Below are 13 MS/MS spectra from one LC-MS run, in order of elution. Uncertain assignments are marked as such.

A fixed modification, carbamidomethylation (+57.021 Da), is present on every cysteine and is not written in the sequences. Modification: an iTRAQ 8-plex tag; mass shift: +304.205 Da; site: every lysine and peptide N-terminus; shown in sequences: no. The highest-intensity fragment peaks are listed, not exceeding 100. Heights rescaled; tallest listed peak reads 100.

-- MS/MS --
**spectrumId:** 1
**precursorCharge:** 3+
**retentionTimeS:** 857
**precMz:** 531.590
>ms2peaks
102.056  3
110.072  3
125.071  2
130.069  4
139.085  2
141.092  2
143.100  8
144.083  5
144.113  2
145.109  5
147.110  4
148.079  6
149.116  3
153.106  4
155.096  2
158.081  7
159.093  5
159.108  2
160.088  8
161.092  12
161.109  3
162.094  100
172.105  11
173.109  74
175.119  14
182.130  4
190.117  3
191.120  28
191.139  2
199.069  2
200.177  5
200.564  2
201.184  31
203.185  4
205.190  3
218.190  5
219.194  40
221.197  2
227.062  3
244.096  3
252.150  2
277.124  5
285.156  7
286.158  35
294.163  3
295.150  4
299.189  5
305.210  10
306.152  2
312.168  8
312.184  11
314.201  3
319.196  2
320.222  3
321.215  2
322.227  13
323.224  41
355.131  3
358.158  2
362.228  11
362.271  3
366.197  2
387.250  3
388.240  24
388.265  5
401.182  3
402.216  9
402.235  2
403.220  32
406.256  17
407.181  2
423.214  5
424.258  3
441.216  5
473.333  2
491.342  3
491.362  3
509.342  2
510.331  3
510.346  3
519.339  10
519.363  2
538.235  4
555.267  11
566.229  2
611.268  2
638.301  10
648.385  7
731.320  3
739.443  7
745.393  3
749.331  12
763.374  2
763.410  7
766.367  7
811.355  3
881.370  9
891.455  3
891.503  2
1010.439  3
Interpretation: TLEDQM[+15.9949]NEHR
Confidence: fairly high
Theoretical neutral mass: 1591.7567 Da; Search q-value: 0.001; Order not fixed by the main ion series: Q5-M6, E8-H9
Interpreted peaks:
ion	m/z
imm. E	102.056
imm. H	110.072
y2-NH3²⁺	148.079
y1	175.119
y2-H2O	294.163
y2-NH3	295.150
tag ion	305.210
b1	406.256
y3-H2O	423.214
y3	441.216
a2	491.342
b2	519.339
y4-NH3	538.235
y4	555.267
y5-CH4SO	638.301
b3	648.385
b4-H2O	745.393
b4	763.410

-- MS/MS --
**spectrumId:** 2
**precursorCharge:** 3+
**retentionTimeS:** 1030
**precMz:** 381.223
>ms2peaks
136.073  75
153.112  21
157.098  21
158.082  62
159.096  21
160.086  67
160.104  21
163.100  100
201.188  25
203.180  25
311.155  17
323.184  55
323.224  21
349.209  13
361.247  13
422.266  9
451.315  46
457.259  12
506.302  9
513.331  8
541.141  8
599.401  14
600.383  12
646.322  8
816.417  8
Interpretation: unidentified

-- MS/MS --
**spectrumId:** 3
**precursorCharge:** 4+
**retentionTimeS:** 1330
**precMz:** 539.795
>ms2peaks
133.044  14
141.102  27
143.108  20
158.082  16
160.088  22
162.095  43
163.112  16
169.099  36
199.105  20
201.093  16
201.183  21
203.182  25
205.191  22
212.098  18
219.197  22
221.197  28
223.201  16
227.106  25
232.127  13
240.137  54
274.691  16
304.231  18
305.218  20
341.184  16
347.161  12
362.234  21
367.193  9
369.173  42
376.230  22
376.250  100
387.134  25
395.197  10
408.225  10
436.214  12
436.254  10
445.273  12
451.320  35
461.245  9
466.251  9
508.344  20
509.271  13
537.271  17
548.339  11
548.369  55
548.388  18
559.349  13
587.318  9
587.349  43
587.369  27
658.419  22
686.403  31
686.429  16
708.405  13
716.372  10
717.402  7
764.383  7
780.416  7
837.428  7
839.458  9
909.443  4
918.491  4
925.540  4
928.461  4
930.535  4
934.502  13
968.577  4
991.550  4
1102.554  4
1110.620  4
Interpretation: APNVPAAEPAPECPK
Confidence: high
Theoretical neutral mass: 2155.1557 Da; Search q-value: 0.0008; Order not fixed by the main ion series: P2-N3, P5-A7, E8-A10
Interpreted peaks:
ion	m/z
imm. C(cam)	133.044
internal PAA	240.137
y2²⁺	274.691
b1	376.250
internal PEC	387.134
internal EPAP	395.197
internal PNVP	408.225
y1	451.320
internal PAAEPA	537.271
y2	548.369
a3	559.349
b3	587.349
a4	658.419
b4	686.403
y3	708.405
y4	837.428
b7	925.540
y5	934.502

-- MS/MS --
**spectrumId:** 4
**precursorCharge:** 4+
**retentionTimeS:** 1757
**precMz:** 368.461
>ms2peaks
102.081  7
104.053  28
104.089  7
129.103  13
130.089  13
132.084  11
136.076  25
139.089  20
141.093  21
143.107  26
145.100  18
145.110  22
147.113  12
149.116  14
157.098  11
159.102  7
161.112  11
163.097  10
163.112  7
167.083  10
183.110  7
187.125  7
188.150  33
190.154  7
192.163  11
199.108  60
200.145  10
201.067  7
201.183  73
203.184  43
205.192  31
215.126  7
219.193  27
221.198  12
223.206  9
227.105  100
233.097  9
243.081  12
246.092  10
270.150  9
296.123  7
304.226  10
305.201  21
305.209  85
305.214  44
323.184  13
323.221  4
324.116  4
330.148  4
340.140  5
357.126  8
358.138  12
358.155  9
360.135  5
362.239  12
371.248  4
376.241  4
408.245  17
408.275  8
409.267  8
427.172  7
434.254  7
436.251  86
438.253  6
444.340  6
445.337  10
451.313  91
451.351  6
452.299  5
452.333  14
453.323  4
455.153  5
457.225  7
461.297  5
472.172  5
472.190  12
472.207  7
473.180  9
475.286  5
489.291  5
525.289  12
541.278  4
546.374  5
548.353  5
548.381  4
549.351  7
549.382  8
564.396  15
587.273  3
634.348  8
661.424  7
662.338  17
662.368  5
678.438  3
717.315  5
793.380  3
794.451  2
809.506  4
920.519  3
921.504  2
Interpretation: MPEMNIK
Confidence: high
Theoretical neutral mass: 1469.8196 Da; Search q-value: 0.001; Order not fixed by the main ion series: P2-E3
Interpreted peaks:
ion	m/z
imm. M	104.053
tag ion	305.209
b1	436.251
y1	451.313
y2	564.396
a3	634.348
b3	662.338
y3	678.438
b4	793.380

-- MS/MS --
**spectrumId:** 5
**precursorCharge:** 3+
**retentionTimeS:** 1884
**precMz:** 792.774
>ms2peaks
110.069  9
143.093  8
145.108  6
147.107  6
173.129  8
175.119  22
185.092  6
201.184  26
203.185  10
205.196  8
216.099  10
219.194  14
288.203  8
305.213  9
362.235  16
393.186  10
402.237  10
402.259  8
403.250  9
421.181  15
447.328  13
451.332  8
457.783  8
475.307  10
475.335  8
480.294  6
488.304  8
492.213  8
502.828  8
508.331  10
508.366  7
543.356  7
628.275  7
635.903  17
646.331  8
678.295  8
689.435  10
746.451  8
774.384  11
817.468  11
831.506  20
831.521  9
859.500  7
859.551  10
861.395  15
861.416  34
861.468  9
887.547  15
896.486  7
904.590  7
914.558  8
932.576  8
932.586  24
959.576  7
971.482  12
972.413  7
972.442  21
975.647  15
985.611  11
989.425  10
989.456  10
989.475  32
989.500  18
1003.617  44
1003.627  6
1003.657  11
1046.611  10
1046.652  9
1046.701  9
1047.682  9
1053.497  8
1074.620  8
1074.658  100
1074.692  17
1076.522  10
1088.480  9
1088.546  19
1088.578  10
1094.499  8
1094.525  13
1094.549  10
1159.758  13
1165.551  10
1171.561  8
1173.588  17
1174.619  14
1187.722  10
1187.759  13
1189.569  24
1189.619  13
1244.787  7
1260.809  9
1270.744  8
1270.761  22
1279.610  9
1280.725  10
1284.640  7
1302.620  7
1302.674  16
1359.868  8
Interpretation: RVLTGTAALTVQSQEDNLR
Confidence: high
Theoretical neutral mass: 2375.3075 Da; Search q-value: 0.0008; Order not fixed by the main ion series: R1-G5, Q14-N17
Interpreted peaks:
ion	m/z
y1	175.119
y2	288.203
tag ion	305.213
b6-H2O²⁺	457.783
b2-NH3	543.356
b10-H2O²⁺	635.903
y6	774.384
b5	831.521
y7	861.416
a6	904.590
b6-H2O	914.558
b6	932.586
y8-NH3	972.442
b7-H2O	985.611
y8	989.456
b7	1003.617
b8	1074.658
y9	1088.546
y10-H2O	1171.561
b9	1187.759
y10	1189.569
b10-H2O	1270.761
y11-H2O	1284.640
y11	1302.674

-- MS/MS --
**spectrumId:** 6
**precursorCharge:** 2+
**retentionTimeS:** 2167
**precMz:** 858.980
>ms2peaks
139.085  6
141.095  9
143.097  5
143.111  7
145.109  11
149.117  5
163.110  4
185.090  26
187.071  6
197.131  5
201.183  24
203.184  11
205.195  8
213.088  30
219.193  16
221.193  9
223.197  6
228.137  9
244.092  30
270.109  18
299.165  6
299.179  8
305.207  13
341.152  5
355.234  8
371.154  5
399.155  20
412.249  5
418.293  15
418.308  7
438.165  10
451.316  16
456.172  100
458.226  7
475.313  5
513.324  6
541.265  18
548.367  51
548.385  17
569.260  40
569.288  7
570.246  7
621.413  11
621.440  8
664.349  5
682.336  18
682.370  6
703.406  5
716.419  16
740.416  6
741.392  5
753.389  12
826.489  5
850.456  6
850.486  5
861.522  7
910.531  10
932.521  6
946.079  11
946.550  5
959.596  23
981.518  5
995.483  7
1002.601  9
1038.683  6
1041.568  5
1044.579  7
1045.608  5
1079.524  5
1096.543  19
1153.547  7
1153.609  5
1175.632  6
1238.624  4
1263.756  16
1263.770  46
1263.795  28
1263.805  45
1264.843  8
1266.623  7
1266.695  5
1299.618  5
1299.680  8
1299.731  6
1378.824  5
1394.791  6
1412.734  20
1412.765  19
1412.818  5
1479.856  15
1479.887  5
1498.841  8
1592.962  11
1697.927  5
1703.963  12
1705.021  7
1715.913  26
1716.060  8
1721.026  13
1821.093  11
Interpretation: IGNNFMDGLK
Confidence: fairly high
Theoretical neutral mass: 1715.9490 Da; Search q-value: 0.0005; Order not fixed by the main ion series: none
Interpreted peaks:
ion	m/z
b1	418.293
y1	451.316
b2	475.313
y3	621.413
b4	703.406
precursor-NH3²⁺	850.456
b5	850.486
b6	981.518
b7-NH3	1079.524
b7	1096.543
b8	1153.547
b9	1266.623
y9	1299.680

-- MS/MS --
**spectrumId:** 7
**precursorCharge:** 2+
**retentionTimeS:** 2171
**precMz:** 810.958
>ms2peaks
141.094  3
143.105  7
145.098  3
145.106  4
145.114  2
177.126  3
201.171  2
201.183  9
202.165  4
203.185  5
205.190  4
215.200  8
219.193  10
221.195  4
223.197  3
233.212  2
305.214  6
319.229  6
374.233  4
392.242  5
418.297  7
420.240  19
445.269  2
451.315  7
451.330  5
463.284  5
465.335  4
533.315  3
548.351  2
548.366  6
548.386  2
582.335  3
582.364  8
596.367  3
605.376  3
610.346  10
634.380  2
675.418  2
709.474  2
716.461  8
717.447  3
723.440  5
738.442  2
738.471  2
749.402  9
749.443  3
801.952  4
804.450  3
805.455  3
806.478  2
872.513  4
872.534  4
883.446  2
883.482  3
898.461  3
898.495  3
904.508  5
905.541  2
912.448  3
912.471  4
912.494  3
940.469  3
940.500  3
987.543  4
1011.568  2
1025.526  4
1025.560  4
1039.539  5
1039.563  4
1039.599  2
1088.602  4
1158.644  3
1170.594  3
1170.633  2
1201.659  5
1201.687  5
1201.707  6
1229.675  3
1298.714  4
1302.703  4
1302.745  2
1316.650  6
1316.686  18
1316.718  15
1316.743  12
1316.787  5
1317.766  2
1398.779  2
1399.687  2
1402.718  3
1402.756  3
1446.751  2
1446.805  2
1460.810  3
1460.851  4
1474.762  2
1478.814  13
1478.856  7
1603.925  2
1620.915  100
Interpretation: SAFLCGVMK
Confidence: fairly high
Theoretical neutral mass: 1619.8989 Da; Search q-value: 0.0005; Order not fixed by the main ion series: none
Interpreted peaks:
ion	m/z
tag ion	305.214
b1	392.242
b2-H2O	445.269
y1	451.315
b2	463.284
y2	582.364
b3	610.346
b4	723.440
y4	738.442
precursor-H2O²⁺	801.952
b5	883.482
y5	898.495
a6	912.494
b6	940.500
y6	1011.568
b7	1039.563
y7	1158.644
b8	1170.594
y8	1229.675
precursor	1620.915

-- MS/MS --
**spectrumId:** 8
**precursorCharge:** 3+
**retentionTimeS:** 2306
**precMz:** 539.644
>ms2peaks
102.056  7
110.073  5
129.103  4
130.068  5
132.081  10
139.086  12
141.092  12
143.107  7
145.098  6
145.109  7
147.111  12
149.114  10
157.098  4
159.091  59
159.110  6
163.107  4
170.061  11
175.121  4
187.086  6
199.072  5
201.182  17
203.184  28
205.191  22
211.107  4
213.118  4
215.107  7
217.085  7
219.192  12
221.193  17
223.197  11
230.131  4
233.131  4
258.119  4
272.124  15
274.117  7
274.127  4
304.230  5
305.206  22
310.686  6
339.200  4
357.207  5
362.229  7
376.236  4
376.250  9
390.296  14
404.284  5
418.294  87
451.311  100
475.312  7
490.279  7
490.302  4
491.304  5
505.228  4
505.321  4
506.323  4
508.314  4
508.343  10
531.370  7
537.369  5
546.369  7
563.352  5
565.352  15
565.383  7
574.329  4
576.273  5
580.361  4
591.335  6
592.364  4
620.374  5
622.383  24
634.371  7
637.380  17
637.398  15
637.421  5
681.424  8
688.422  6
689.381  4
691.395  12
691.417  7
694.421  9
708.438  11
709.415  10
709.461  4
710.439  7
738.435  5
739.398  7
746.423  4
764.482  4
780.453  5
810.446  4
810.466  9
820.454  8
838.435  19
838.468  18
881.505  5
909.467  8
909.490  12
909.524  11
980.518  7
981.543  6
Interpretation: IFGSEAAWK
Confidence: high
Theoretical neutral mass: 1615.9184 Da; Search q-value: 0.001; Order not fixed by the main ion series: none
Interpreted peaks:
ion	m/z
imm. W	159.091
internal EAA	272.124
y2-NH3²⁺	310.686
a1	390.296
b1	418.294
y1	451.311
a2	537.369
b2	565.352
y2-NH3	620.374
b3	622.383
y2	637.398
a4	681.424
b4-H2O	691.417
y3	708.438
b4	709.415
a5	810.466
b5-H2O	820.454
b5	838.468
b6	909.490
b7	980.518

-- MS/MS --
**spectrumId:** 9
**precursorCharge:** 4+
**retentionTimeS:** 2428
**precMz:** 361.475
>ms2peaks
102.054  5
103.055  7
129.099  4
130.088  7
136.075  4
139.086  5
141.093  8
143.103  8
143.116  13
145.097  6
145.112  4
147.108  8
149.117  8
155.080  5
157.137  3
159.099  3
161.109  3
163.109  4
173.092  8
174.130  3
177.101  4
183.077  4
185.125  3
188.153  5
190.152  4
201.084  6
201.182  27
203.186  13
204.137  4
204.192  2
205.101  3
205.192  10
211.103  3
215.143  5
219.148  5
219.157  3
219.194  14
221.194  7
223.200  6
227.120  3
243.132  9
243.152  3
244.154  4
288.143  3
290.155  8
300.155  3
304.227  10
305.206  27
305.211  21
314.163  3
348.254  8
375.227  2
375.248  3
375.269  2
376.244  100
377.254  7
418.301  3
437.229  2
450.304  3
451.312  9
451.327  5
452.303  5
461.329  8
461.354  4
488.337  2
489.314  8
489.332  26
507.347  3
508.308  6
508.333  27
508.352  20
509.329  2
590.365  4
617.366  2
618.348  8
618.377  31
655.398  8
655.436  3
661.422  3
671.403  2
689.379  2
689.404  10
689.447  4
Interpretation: ALEAVFGK
Confidence: high
Theoretical neutral mass: 1441.8754 Da; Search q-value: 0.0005; Order not fixed by the main ion series: E3-A4
Interpreted peaks:
ion	m/z
imm. E	102.054
tag ion	305.206
a1	348.254
b1	376.244
y1	451.312
a2	461.329
b2	489.332
y2	508.333
y3	655.398
b4	689.404

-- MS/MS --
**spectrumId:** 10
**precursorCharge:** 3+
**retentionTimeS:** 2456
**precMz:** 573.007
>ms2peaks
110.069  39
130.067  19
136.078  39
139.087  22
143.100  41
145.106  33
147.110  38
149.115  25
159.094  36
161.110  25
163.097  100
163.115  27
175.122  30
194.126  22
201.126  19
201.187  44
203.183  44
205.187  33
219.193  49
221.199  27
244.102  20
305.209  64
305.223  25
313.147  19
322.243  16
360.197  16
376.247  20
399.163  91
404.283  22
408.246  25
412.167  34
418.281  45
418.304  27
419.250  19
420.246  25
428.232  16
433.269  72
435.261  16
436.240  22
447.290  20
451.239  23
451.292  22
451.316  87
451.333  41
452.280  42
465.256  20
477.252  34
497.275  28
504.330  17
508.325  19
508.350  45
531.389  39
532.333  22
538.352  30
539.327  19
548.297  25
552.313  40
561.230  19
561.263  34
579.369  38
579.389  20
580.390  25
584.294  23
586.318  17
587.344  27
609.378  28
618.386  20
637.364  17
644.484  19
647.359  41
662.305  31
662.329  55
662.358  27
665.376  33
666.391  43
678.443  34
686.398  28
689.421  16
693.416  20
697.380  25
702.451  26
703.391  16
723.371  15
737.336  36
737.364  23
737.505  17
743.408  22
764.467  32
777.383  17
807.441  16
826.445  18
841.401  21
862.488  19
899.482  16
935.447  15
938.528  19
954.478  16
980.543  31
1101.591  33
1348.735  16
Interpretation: no confident match

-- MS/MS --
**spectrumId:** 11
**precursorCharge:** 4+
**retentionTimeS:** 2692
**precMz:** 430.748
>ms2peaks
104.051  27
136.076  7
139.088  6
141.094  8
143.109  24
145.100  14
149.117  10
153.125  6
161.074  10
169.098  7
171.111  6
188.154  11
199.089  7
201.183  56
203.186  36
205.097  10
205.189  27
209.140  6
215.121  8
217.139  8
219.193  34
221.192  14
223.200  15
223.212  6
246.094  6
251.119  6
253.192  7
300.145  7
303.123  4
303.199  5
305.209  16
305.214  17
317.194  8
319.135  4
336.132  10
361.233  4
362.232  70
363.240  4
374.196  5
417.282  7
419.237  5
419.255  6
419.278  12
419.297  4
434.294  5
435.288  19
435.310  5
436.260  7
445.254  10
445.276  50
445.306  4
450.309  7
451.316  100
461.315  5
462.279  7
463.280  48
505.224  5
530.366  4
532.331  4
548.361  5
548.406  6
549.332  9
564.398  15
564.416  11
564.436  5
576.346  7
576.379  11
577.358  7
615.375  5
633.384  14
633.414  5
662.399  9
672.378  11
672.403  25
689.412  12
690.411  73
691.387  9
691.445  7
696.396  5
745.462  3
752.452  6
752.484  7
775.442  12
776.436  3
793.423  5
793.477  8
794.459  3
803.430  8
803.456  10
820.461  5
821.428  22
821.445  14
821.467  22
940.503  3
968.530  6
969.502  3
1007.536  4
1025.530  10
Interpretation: GTLGGMFGMLK
Confidence: high
Theoretical neutral mass: 1718.9673 Da; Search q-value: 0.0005; Order not fixed by the main ion series: L3-G4
Interpreted peaks:
ion	m/z
imm. M	104.051
internal LG	171.111
internal FG	205.097
tag ion	305.209
b1	362.232
y1-NH3	434.294
a2	435.288
y1	451.316
b2	463.280
a3	548.361
y2	564.398
b4-H2O	615.375
b4	633.384
b5-H2O	672.403
b5	690.411
y4	752.452
b6-H2O	803.430
b6	821.445
b8-H2O	1007.536
b8	1025.530

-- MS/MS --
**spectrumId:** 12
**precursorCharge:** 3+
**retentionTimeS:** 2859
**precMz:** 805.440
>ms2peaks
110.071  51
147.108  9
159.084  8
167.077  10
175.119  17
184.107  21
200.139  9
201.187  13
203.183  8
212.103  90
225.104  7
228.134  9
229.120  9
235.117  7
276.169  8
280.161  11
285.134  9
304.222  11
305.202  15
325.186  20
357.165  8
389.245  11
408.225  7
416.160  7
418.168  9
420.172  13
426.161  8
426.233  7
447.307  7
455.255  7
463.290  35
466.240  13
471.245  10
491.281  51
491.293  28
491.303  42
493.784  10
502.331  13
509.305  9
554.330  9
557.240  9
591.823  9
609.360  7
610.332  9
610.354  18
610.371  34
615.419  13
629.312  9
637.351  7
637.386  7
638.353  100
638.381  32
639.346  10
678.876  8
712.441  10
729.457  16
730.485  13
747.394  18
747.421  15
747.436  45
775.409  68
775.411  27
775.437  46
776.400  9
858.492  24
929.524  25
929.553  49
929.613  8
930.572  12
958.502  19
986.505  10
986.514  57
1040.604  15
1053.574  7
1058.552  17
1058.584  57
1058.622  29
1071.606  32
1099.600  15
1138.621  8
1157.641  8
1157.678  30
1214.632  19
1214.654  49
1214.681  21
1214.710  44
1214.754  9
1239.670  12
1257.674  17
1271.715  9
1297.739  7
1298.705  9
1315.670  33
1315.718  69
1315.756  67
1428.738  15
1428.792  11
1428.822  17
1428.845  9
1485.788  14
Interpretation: WFHPNITGVEAENLLLTR
Confidence: high
Theoretical neutral mass: 2413.3061 Da; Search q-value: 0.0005; Order not fixed by the main ion series: P4-N5
Interpreted peaks:
ion	m/z
imm. H	110.071
y1	175.119
y2	276.169
internal PNI	325.186
y3	389.245
internal PNIT	426.233
a1	463.290
b1	491.293
y4	502.331
b7-H2O²⁺	591.823
a2	610.371
y5	615.419
b2	638.353
b9²⁺	678.876
y6-NH3	712.441
y6	729.457
a3	747.421
b3	775.411
y7	858.492
y8	929.553
b5	986.514
y9	1058.584
a6	1071.606
b6	1099.600
y10	1157.641
y11	1214.681
b8-H2O	1239.670
b8	1257.674
y12-NH3	1298.705
y12	1315.718
y13	1428.792
b10	1485.788

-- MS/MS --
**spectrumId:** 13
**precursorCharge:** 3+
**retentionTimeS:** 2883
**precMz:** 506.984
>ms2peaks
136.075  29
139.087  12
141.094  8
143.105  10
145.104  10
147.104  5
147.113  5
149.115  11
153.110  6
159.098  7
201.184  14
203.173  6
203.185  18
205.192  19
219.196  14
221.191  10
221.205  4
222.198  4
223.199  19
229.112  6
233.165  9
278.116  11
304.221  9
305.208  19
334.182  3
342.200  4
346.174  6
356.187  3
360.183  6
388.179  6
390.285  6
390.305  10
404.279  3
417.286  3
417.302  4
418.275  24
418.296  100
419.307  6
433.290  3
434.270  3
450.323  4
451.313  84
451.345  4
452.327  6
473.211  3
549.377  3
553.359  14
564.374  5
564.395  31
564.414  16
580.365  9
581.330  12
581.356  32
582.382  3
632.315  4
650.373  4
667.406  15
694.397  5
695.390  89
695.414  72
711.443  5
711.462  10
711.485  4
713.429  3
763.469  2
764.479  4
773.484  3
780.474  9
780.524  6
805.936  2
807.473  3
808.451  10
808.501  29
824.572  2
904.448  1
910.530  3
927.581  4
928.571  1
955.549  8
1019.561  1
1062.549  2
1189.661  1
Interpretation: LYNLFLK
Confidence: high
Theoretical neutral mass: 1517.9431 Da; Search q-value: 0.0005; Order not fixed by the main ion series: none
Interpreted peaks:
ion	m/z
imm. Y	136.075
a1	390.305
b1	418.296
y1	451.313
a2	553.359
y2	564.395
b2	581.356
a3	667.406
b3	695.414
y3	711.462
b4	808.501
b5	955.549

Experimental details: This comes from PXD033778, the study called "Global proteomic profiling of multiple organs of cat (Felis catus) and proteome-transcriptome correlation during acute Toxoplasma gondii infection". Species sampled: Felis catus. Conditions of this sample: time: 7 days post-infection. The digestion used trypsin. Spectrometer: TripleTOF 5600.